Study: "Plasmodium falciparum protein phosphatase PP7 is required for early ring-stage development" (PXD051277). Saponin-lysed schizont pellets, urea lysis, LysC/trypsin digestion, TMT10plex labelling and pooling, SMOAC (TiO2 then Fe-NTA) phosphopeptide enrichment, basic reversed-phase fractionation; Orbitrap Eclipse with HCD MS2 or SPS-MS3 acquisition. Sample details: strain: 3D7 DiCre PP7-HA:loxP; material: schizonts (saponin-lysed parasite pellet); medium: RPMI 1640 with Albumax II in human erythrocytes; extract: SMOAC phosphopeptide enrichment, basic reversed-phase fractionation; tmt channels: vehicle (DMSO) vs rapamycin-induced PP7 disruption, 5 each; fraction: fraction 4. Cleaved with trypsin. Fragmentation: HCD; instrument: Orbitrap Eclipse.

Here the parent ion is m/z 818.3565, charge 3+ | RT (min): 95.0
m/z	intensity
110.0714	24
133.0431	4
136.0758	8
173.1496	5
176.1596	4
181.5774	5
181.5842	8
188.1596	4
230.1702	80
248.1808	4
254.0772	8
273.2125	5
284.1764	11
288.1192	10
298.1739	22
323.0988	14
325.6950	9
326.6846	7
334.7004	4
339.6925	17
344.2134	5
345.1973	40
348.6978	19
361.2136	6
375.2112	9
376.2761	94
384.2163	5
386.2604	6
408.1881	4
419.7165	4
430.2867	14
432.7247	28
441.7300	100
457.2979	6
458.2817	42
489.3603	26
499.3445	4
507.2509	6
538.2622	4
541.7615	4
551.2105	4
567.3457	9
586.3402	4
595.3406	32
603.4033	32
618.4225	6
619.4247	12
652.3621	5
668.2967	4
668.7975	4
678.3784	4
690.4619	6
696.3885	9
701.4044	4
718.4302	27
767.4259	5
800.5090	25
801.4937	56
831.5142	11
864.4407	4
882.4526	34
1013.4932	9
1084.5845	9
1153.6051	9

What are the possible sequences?
[TMT6plex]-DIHTADMC[Carbamidomethyl]S[Phospho]S[Phospho]DLDNIK[TMT6plex]
Probability correct: 0.99
Alternative assignments: none in contention

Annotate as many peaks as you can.
441.7300 [b6²⁺], 376.2761 [y1], 230.1702 [cleaved tag], 458.2817 [b2], 345.1973 [b1], 882.4526 [b6], 603.4033 [y3], 595.3406 [b3], 432.7247 [b6-H2O²⁺], 718.4302 [y4], 489.3603 [y2], 110.0714 [H immonium], 298.1739 [b3²⁺], 348.6978 [b4²⁺], 339.6925 [b4-H2O²⁺], 430.2867 [a2], 831.5142 [y5], 288.1192 [int TAD], 567.3457 [a3], 1013.4932 [b7], 375.2112 [b5-H2O²⁺], 696.3885 [b4], 507.2509 [b7²⁺], 384.2163 [b5²⁺], 767.4259 [b5], 701.4044 [y4-NH3], 864.4407 [b6-H2O], 678.3784 [b4-H2O], 133.0431 [C(cam) immonium]

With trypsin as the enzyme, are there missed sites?
None present.